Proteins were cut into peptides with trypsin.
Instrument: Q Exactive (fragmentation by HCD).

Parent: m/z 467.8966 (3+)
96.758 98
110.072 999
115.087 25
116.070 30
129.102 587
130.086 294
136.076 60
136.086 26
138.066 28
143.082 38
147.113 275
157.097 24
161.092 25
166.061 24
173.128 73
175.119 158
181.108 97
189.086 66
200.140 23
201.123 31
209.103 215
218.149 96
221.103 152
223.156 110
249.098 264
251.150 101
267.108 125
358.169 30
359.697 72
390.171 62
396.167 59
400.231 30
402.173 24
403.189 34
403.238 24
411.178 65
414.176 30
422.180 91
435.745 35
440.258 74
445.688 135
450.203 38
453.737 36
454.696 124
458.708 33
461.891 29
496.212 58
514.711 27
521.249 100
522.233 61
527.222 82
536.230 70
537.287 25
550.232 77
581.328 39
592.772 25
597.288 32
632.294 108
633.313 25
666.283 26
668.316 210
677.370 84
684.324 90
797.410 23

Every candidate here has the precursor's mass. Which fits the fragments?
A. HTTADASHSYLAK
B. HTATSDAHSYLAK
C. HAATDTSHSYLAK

C, peptide HAATDTSHSYLAK. Matched b and y ions: 8 for A, 8 for B and 12 for C.

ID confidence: high
Explained peaks:
| m/z | ion |
|---|---|
| 110.072 | imm H |
| 115.087 | internal-AA-CO |
| 129.102 | y(1)-H2O |
| 130.086 | y(1)-NH3 |
| 136.076 | imm Y |
| 143.082 | internal-AA |
| 147.113 | y(1) |
| 161.092 | internal-TS-CO |
| 181.108 | a(2) |
| 189.086 | internal-TS |
| 200.140 | y(2)-H2O |
| 201.123 | y(2)-NH3 |
| 209.103 | b(2) |
| 218.149 | y(2) |
| 359.697 | y(6)++ |
| 402.173 | b(8)-H2O++ |
| 411.178 | b(8)++ |
| 445.688 | b(9)-H2O++ |
| 453.737 | y(8)++ |
| 454.696 | b(9)++ |
| 461.891 | precursor-H2O+++ |
| 496.212 | b(5) |
| 527.222 | b(10)-H2O++ |
| 536.230 | b(10)++ |
| 581.328 | y(5) |
| 592.772 | b(11)++ |
| 597.288 | y(11)++ |
| 666.283 | b(7)-H2O |